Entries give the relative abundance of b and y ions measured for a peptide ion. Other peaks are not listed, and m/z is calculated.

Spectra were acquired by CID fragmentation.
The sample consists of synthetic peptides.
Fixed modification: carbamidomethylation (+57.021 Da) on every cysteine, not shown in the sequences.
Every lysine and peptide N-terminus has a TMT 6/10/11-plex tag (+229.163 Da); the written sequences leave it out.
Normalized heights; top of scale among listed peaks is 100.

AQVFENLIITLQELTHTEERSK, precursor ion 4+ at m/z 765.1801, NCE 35
• 957.528 : 100 (y14++)
• 793.920 : 59 (y11++)
• 729.891 : 46 (y10++)
• 900.986 : 45 (y13++)
• 850.462 : 44 (y12++)
• 1014.070 : 33 (y15++)
• 1031.572 : 33 (b7+)
• 665.370 : 31 (y9++)
• 918.488 : 26 (b6+)
• 608.828 : 19 (y8++)
• 638.688 : 19 (y14+++)
• 558.304 : 18 (y7++)
• 528.334 : 17 (b3+)
• 675.403 : 16 (b4+)
• 1144.656 : 16 (b8+)
• 374.729 : 15 (y4++)
• 676.383 : 15 (y15+++)
• 600.993 : 14 (y13+++)
• 919.838 : 11 (y21+++)
• 795.106 : 10 (y18+++)
• 1155.631 : 10 (b18++)
• 376.276 : 8 (y1+)
• 748.451 : 7 (y4+)
• 804.445 : 7 (b5+)
• 489.775 : 6 (y6++)
• 1257.740 : 6 (b9+)
• 429.266 : 5 (b2+)
• 463.308 : 5 (y2+)
• 567.311 : 5 (y12+++)
• 714.077 : 5 (y16+++)
• 752.092 : 5 (y17+++)
• 865.804 : 5 (b20+++)
• 310.208 : 4 (y3++)
• 439.251 : 4 (y5++)
• 529.616 : 4 (y11+++)
• 619.409 : 3 (y3+)
• 1070.612 : 3 (y16++)
• 301.207 : 2 (b1+)
• 844.129 : 2 (y19+++)
• 877.494 : 2 (y5+)
• 978.542 : 2 (y6+)
• 1040.586 : 2 (b16++)
• 1091.109 : 2 (b17++)
• 1127.634 : 2 (y17++)
• 894.815 : 1 (b21+++)
• 1115.601 : 1 (y7+)
• 1216.648 : 1 (y8+)

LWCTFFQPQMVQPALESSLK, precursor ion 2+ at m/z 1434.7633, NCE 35
• 1212.607 : 100 (b7+)
• 1656.919 : 87 (y13+)
• 1073.640 : 63 (y8+)
• 1084.549 : 30 (b6+)
• 937.480 : 23 (b5+)
• 1795.886 : 22 (b12+)
• 1300.767 : 21 (y10+)
• 1667.828 : 19 (b11+)
• 1201.699 : 17 (y9+)
• 663.424 : 12 (y4+)
• 790.412 : 11 (b4+)
• 1568.759 : 11 (b10+)
• 792.466 : 8 (y5+)
• 1784.978 : 8 (y14+)
• 689.364 : 7 (b3+)
• 905.551 : 7 (y6+)
• 1932.046 : 7 (y15+)
• 529.334 : 5 (b2+)
• 576.392 : 4 (y3+)
• 976.588 : 4 (y7+)
• 1437.719 : 3 (b9+)
• 489.360 : 2 (y2+)
• 892.993 : 2 (y14++)
• 1559.866 : 2 (y12+)
• 1963.976 : 2 (b14+)
• 1263.640 : 1 (y19++)

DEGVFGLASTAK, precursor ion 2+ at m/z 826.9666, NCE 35
• 1023.604 : 100 (y8+)
• 630.330 : 83 (b4+)
• 876.535 : 83 (y7+)
• 706.430 : 73 (y5+)
• 777.398 : 63 (b5+)
• 947.504 : 60 (b7+)
• 635.393 : 59 (y4+)
• 1179.693 : 58 (y10+)
• 531.261 : 49 (b3+)
• 1018.541 : 48 (b8+)
• 376.276 : 36 (y1+)
• 474.240 : 36 (b2+)
• 834.419 : 36 (b6+)
• 345.197 : 32 (b1+)
• 548.361 : 26 (y3+)
• 1308.736 : 25 (y11+)
• 447.313 : 23 (y2+)
• 1105.573 : 21 (b9+)
• 1277.657 : 14 (b11+)
• 1122.672 : 13 (y9+)
• 819.514 : 12 (y6+)
• 1206.620 : 9 (b10+)

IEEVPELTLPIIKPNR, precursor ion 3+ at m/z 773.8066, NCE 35
• 1066.693 : 100 (y7+)
• 700.408 : 82 (b4+)
• 533.850 : 49 (y7++)
• 926.503 : 34 (b6+)
• 810.506 : 27 (y12++)
• 697.458 : 23 (y10++)
• 601.339 : 22 (b3+)
• 590.392 : 11 (y8++)
• 856.557 : 11 (y5+)
• 743.473 : 10 (y4+)
• 967.603 : 10 (b13++)
• 386.215 : 9 (y3+)
• 860.040 : 9 (y13++)
• 472.297 : 8 (b2+)
• 924.561 : 8 (y14++)
• 989.083 : 7 (y15++)
• 1039.587 : 7 (b7+)
• 1073.150 : 7 (b15++)
• 1140.635 : 7 (b8+)
• 1179.777 : 6 (y8+)
• 1253.719 : 6 (b9+)
• 640.916 : 5 (y9++)
• 969.641 : 5 (y6+)
• 1280.825 : 5 (y9+)
• 343.254 : 4 (b1+)
• 428.782 : 4 (y5++)
• 761.980 : 3 (y11++)
• 1620.005 : 3 (y12+)
• 372.240 : 2 (y4++)
• 1393.909 : 1 (y10+)
• 1463.856 : 1 (b11+)

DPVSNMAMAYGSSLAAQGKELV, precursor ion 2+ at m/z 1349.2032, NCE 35
• 1290.664 : 100 (b21++)
• 1388.795 : 91 (y12+)
• 1146.548 : 84 (b9+)
• 1075.511 : 79 (b8+)
• 944.471 : 71 (b7+)
• 1622.895 : 65 (y14+)
• 1551.858 : 59 (y13+)
• 1234.122 : 58 (b20++)
• 1309.612 : 57 (b10+)
• 973.588 : 51 (y7+)
• 873.434 : 45 (b6+)
• 1044.625 : 44 (y8+)
• 1169.600 : 44 (b19++)
• 1753.936 : 39 (y15+)
• 774.492 : 34 (y5+)
• 1244.741 : 31 (y10+)
• 1724.818 : 30 (b15+)
• 742.393 : 28 (b5+)
• 1824.973 : 28 (y16+)
• 1331.773 : 27 (y11+)
• 1157.709 : 23 (y9+)
• 902.551 : 18 (y6+)
• 1795.856 : 15 (b16+)
• 541.318 : 13 (b3+)
• 1923.914 : 13 (b17+)
• 1453.665 : 12 (b12+)
• 1653.781 : 12 (b14+)
• 1956.013 : 12 (y17+)
• 628.350 : 9 (b4+)
• 1366.633 : 9 (b11+)
• 1540.697 : 9 (b13+)
• 717.471 : 8 (y4+)
• 1128.582 : 6 (y20++)
• 1177.108 : 5 (y21++)
• 442.250 : 3 (b2+)
• 912.990 : 2 (y16++)
• 1035.532 : 2 (y18++)
• 1980.936 : 2 (b18+)
• 877.471 : 1 (y15++)
• 1079.048 : 1 (y19++)